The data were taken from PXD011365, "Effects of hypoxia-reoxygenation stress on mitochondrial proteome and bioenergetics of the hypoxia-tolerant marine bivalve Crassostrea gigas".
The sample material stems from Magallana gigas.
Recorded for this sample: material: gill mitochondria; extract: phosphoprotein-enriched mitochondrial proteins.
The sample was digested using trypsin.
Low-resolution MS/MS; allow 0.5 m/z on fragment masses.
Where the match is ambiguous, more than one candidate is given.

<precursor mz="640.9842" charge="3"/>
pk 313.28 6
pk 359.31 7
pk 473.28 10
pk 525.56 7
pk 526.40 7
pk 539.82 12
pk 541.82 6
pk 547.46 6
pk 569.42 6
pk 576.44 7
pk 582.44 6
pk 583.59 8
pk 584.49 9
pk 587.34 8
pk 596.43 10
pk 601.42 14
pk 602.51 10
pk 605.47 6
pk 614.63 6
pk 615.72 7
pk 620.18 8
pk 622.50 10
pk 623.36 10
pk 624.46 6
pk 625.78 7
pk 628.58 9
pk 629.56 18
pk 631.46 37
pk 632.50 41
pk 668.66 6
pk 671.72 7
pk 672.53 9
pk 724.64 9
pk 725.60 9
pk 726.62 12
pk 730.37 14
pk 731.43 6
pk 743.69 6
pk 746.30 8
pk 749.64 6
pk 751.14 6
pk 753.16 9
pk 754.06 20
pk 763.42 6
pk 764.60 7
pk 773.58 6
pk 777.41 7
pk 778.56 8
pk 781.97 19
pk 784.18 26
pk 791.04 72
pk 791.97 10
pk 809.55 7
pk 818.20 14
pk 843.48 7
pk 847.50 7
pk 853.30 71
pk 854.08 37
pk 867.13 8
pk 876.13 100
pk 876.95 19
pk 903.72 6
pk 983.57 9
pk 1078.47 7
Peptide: GIGIEDADHGLLEQNPSR - 0.99
PTMs: none; Molecular formula: C80H129N25O30; Precursor mass error: -1.5 ppm; Matched intensity: 35%; Backbone bonds with an ion: 9 of 17; Measured neutral mass: 1919.931 Da
Matched peaks: 359.31: y3, 473.28: y4, 539.82: b11(2+), 584.49: y16(3+) or y5-NH3, 596.43: b12(2+), 601.42: y5, 726.62: y13(2+), 730.37: y6, 731.43: y6 iso1, 781.97: b15(2+) or y14-H2O(2+), 791.04: y14(2+), 843.48: y7, 847.50: y15(2+), 876.13: y16(2+), 1078.47: b11